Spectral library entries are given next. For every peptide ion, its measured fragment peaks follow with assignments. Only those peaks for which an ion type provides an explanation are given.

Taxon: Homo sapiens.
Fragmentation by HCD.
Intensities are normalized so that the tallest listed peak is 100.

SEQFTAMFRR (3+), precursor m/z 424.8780
101.072	19	immonium Q
102.056	20	immonium E
112.088	5	immonium R-17
120.081	30	immonium F
145.097	4	int(TA-28)
155.082	10	int(TA-18)
173.093	5	int(TA)
175.120	31	y(1)
189.088	79	a(2)
199.072	4	b(2)-18
217.083	37	b(2)
305.170	4	y(4)^2
340.687	16	y(5)^2
391.212	32	y(6)^2
455.740	5	y(7)-18^2
461.263	11	y(3)-17
464.747	72	y(7)^2
519.771	17	y(8)-18^2
520.265	55	y(8)-17^2
528.776	100	y(8)^2
584.291	17	y(9)-18^2
592.304	12	y(4)-17
593.300	16	y(9)^2
663.343	12	y(5)-17
680.368	4	y(5)
764.391	10	y(6)-17
781.416	7	y(6)
Chance of being right: 0.99

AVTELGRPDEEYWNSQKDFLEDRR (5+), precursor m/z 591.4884
101.072	8	immonium Q
102.056	13	immonium E
120.081	16	immonium F
136.076	48	immonium Y
143.118	100	a(2)
159.092	51	immonium W
166.114	16	y(2)^2
171.113	31	b(2)
173.129	15	int(VT-28)
175.119	29	y(1)
185.092	10	int(PD-28)
201.124	8	int(VT)
203.103	45	int(TE-28)
213.087	9	int(PD)
223.628	9	y(3)^2
231.098	26	int(TE)
313.211	6	y(2)-18
327.215	5	int(LGR)
331.220	24	y(2)
418.225	25	y(6)^2
475.739	6	y(7)^2
539.785	6	y(8)^2
603.817	5	y(9)^2
647.332	21	y(10)^2
695.842	13	y(11)-17^2
704.353	27	y(11)^2
788.875	7	y(12)-17^2
797.386	26	y(12)^2
814.051	6	y(19)^3
814.382	11	y(19)^3 13C
835.439	6	y(6)
851.744	20	y(20)^3
933.445	5	y(7)-17
Chance of being right: 0.99